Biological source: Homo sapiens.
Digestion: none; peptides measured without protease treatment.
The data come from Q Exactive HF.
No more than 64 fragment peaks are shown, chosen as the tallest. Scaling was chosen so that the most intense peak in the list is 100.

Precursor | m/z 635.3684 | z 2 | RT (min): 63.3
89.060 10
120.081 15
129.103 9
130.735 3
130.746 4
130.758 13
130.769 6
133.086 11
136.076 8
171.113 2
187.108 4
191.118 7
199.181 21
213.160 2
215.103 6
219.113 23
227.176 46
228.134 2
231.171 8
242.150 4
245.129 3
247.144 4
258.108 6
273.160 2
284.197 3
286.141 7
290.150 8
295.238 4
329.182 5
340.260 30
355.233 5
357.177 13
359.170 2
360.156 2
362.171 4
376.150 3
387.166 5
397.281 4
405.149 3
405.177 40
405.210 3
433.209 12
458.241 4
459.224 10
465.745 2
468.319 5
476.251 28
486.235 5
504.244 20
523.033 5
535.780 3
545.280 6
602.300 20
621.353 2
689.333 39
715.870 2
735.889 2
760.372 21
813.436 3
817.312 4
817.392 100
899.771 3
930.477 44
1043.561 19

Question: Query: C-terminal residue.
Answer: That is alanine (A).

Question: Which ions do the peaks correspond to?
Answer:
- y7, 545.280
- y8 +G, 602.300
- y9 +S, 689.333
- y10 +A, 760.372
- y11 +G, 817.392
- y12 +L, 930.477
- y12 2+, 465.745
- y13 +L, 1043.561
- b2 +LL, 227.176
- b3 +L, 340.260
- a2, 199.181
- int. LG, 171.113
- int. LGA, 242.150
- int. LLG, 284.197
- int. LGAS, 329.182
- int. LLGA, 355.233
- int. LLLG, 397.281

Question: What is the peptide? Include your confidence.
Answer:
1. LLLLGASGGGGGARA (confident)